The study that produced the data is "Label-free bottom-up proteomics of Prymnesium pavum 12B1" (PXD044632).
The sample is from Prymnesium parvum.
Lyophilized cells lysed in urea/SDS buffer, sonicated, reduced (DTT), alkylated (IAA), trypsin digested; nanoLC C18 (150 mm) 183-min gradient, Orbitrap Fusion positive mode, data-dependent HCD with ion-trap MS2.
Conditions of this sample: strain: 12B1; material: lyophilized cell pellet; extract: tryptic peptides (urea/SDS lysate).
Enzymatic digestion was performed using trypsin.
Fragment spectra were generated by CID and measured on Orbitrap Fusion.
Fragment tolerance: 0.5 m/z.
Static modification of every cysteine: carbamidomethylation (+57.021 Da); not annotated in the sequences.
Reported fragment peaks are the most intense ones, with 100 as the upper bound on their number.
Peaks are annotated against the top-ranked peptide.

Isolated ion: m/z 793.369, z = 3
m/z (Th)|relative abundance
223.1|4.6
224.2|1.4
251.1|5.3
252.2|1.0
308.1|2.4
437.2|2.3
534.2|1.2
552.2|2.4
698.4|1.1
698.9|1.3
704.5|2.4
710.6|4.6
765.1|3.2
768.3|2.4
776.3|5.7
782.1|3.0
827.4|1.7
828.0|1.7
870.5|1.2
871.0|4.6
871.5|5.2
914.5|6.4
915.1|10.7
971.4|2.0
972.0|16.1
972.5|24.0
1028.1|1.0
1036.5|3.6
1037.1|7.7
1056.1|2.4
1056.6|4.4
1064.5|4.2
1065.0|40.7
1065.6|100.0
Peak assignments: 972.0 (y17²⁺), 1064.5 (y19²⁺ +GE), 251.1 (b2 +SY), 308.1 (b3 +G), 437.2 (b4 +E), 552.2 (b5 +D), 223.1 (a2)
Candidates, best first:
1. SYGEDSSQEYFATDKPLLAEK, good, 90%
PTMs: none; Molecular formula: C105H156N24O39; Theoretical neutral mass: 2377.0962 Da; Matched intensity: 13%; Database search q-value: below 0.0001